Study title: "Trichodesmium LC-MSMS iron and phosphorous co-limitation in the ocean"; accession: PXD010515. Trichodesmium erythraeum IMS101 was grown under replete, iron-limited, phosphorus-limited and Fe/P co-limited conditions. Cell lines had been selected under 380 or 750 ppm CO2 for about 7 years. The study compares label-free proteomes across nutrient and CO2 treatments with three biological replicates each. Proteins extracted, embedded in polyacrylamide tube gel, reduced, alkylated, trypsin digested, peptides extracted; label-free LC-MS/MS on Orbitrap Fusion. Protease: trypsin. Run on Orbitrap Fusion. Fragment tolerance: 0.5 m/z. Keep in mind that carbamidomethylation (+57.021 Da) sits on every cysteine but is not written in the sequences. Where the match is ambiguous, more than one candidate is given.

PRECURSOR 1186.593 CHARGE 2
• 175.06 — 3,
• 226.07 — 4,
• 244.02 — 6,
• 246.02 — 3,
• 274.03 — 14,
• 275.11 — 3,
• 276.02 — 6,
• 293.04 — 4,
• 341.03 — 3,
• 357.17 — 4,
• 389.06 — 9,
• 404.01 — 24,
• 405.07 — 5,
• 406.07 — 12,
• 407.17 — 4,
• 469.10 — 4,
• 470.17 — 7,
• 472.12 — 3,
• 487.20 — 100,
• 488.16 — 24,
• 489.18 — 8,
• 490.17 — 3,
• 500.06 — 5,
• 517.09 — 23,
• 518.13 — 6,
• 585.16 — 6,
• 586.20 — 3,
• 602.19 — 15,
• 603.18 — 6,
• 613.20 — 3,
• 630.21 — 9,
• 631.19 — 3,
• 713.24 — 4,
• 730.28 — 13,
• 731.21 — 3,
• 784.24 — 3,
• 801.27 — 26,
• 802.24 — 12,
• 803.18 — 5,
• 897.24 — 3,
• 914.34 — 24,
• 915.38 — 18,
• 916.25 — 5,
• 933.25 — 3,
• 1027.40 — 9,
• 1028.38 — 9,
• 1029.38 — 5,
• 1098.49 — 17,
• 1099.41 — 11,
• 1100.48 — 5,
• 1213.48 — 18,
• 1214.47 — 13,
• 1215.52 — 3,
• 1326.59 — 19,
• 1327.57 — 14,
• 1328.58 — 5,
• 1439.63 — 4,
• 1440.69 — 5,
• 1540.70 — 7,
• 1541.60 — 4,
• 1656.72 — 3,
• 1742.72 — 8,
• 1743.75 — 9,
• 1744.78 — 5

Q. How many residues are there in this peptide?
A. A total of 21 residues.

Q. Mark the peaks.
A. 487.20 [y4], 801.27 [y7], 488.16 [y4 isotope], 914.34 [y8], 517.09 [b4], 1326.59 [y12], 1213.48 [y11], 1098.49 [y10], 602.19 [y5], 1327.57 [y12 isotope], 274.03 [b2], 1214.47 [y11 isotope], 730.28 [y6], 802.24 [y7 isotope], 1099.41 [y10 isotope], 389.06 [b3], 1743.75 [y16 isotope], 1028.38 [b9-H2O], 630.21 [b5], 1027.40 [y9], 1742.72 [y16], 470.17 [y4-NH3], 1540.70 [y14], 244.02 [y2-H2O], 603.18 [y5 isotope], 518.13 [b4 isotope], 585.16 [y5-NH3], 500.06 [b4-NH3], 1440.69 [b13-H2O], 1541.60 [y14 isotope], 1439.63 [y13], 469.10 [y4-H2O], 713.24 [y6-NH3], 631.19 [b5 isotope], 613.20 [b5-NH3], 897.24 [y8-NH3], 175.06 [y1], 784.24 [y7-NH3], 731.21 [y6 isotope], 933.25 [b8], 246.02 [a2]

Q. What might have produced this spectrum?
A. ICDQISDTIIDAILAQDPQSR - 99%

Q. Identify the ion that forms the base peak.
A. m/z 487.20 is identified as y4, representing the last 4 residues (PQSR), charge 1+.

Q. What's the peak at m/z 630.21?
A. What appears at m/z 630.21 is b5, namely the first 5 residues (ICDQI), charge 1+.

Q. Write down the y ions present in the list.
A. y1, y4, y5, y6, y7, y8, y9, y10, y11, y12, y13, y14 and y16.

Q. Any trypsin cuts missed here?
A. None.